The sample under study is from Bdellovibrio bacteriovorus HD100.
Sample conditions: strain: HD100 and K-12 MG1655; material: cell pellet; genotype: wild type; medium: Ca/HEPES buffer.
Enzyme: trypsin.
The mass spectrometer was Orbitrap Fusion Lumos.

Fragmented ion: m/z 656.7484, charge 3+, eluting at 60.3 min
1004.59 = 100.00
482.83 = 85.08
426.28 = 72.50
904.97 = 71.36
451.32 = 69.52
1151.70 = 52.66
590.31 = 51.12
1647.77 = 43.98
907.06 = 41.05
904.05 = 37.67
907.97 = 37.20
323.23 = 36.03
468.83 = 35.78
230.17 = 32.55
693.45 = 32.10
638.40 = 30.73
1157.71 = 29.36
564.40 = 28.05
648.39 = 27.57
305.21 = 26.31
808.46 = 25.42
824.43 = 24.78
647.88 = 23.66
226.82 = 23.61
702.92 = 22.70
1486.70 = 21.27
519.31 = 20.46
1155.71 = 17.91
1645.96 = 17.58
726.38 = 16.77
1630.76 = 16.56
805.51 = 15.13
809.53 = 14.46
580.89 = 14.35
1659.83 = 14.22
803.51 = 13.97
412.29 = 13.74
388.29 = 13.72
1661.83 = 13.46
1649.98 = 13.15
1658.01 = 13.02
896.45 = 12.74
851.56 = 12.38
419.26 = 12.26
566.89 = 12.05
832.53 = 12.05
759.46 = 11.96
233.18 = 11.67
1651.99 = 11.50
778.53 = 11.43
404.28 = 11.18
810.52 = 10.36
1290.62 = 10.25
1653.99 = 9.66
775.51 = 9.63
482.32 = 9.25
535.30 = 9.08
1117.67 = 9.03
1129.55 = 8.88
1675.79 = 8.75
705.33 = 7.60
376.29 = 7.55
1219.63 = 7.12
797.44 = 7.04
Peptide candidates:
1. (+304.21)-NK(+304.21)IPVDEIK(+304.21) (prob. 0.99)
Formula: C71[13C]21H157N15[15N]6O24
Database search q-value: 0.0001
Organism: Bdellovibrio bacteriovorus
Precursor neutral mass: 1967.223 Da
Residues whose order the peaks leave open: P4-V5
Fragment matches:
m/z 1004.59: y6
m/z 482.83: b3 2+
m/z 426.28: b2 2+
m/z 451.32: y1
m/z 693.45: y3
m/z 638.40: b6 2+
m/z 564.40: y2
m/z 305.21: tag ion
m/z 702.92: b7 2+
m/z 580.89: b5 2+
m/z 851.56: b2
m/z 419.26: b1
m/z 759.46: b8 2+
m/z 1117.67: y7